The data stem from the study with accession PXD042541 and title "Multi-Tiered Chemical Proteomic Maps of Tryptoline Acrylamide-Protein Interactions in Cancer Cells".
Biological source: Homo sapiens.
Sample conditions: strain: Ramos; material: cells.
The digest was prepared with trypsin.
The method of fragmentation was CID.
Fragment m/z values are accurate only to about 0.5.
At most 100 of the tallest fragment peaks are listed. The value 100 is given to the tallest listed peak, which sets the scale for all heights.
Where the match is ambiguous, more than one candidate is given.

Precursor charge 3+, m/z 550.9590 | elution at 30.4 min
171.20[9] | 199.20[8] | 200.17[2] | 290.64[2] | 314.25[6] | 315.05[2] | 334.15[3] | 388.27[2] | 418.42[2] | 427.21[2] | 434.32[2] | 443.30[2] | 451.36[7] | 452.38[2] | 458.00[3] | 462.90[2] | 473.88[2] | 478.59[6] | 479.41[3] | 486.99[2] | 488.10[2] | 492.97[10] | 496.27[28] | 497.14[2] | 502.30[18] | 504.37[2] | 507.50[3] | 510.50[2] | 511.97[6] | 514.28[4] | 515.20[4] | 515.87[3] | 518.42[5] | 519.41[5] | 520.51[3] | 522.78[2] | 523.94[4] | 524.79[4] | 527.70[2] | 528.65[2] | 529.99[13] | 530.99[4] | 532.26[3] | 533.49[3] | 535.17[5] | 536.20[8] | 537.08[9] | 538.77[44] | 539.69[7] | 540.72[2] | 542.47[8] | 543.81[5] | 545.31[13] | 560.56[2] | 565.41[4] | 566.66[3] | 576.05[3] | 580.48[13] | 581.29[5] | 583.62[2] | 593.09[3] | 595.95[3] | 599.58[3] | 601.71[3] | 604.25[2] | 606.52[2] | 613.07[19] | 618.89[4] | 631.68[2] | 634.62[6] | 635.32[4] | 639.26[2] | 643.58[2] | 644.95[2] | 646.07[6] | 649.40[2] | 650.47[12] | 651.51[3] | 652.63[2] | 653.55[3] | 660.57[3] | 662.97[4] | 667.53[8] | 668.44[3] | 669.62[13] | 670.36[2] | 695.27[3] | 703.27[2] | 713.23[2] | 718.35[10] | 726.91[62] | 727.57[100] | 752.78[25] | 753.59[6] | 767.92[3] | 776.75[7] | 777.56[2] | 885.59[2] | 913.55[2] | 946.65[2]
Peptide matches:
* VVDLMAHM(ox)ASK(tmtpro)E | fairly high, 95%
Molecular formula: C64[13C]7H120N16[15N]2O22S2; Theoretical neutral mass: 1649.8442 Da; Mass error: +6.7 ppm; Share of listed intensity explained: 41%; Backbone bonds with an ion: 6 of 11; Source protein: Glyceraldehyde-3-phosphate dehydrogenase (GAPDH, P04406); Precursor neutral mass: 1649.855 Da; Residues whose order the peaks leave open: M5-A9
Peak annotations: y2 at 580.48, y3 at 667.53, y8++ at 613.07, y9++ at 669.62, y10++ at 726.91, b2 at 199.20, b3 at 314.25, b9++ at 492.97, b11++ at 752.78, b11+++ at 502.30, y3-NH3 at 650.47, a2 at 171.20, y7-H2O++ or y7-NH3++ at 538.77, y10-H2O++ or y10-NH3++ at 718.35, prec-H2O+++ at 545.31, y2 13C at 581.29, y3-NH3 13C at 651.51, y3 13C at 668.44